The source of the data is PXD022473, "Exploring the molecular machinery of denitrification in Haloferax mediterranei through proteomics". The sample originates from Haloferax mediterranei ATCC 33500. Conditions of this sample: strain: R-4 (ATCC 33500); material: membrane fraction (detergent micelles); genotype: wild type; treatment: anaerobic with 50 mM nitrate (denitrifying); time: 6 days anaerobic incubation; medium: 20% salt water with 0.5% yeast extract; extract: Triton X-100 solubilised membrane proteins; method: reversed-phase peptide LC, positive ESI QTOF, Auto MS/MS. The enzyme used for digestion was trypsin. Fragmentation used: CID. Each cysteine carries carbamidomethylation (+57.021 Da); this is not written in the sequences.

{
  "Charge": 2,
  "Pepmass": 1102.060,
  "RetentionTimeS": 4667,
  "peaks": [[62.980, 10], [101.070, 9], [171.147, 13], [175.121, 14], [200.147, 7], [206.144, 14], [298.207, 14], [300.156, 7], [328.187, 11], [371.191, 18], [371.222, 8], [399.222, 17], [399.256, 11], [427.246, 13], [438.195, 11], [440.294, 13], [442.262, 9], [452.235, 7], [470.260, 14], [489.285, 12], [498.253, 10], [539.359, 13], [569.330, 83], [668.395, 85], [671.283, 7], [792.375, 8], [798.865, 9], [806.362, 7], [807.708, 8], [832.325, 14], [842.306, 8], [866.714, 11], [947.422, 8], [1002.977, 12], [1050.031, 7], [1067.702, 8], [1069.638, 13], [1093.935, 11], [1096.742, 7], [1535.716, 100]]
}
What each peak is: 175.121 y1, 1535.716 y13, 1002.977 y18++, 298.207 b3, 569.330 b6, 668.395 b7, 171.147 a2, 300.156 VEA internal, 328.187 VVE internal, 371.191 VEAA internal, 399.222 VVEA internal
Sequences that fit:
1. VVVEAAVPVYDVETEDEAIR	probable
Chemical formula: C97H155N23O35
Matched intensity: 57%
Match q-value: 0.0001
Neutral mass: 2202.105 Da